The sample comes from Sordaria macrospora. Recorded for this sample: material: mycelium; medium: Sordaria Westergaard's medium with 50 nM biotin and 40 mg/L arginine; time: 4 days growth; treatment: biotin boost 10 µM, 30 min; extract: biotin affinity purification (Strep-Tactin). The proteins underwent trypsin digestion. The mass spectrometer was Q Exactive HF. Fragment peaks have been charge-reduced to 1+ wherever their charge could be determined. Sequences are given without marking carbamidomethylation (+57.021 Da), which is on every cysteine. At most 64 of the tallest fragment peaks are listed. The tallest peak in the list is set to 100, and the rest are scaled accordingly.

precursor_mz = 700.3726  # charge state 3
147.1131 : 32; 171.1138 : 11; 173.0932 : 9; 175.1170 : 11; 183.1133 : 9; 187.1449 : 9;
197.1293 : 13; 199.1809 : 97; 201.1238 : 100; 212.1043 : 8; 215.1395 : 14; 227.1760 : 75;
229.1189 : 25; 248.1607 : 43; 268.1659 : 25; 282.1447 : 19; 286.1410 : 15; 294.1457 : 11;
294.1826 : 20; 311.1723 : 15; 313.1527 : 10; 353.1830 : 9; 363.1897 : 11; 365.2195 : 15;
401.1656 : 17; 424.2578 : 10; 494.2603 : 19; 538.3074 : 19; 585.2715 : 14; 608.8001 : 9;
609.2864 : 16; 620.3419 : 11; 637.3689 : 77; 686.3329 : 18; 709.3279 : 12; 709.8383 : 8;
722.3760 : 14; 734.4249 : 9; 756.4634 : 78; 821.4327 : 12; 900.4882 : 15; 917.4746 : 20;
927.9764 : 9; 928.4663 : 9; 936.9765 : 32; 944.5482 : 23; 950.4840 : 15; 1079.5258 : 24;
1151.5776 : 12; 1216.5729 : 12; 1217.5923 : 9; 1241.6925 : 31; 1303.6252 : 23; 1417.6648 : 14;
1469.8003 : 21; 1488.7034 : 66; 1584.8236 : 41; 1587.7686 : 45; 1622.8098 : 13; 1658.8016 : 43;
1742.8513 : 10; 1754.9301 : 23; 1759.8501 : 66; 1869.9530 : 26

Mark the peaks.
y(1) +K at 147.1131, y(2) +F at 294.1826, y(3) +A at 365.2195, y(3)++ at 183.1133, y(4) +E at 494.2603, y(5) +D at 609.2864, y(6) +I at 722.3760, y(7) +V at 821.4327, y(8) +E at 950.4840, y(9) +E at 1079.5258, y(10) +H at 1216.5729, y(10)++ at 608.8001, y(11) +S at 1303.6252, y(12) +N at 1417.6648, y(12)++ at 709.3279, y(13) +A at 1488.7034, y(14) +V at 1587.7686, y(15) +A at 1658.8016, y(16) +T at 1759.8501, y(17)++ +L at 936.9765, b(2) +LL at 227.1760, y(6)-NH3++ at 353.1830, y(16)-NH3 at 1742.8513, y(17)-H2O++ at 927.9764, y(17)-NH3++ at 928.4663, a(2) at 199.1809, int AV at 171.1138, int TA at 173.0932, int LT-CO at 187.1449, int LT-H2O at 197.1293, int EV-CO at 201.1238, int LT at 215.1395, int EV at 229.1189

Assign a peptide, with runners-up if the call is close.
LLLTAVANSHEEVIDEAFK
How sure: confident, 99%

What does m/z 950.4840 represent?
m/z 950.4840: y(8), the last 8 residues (EVIDEAFK), charge 1+.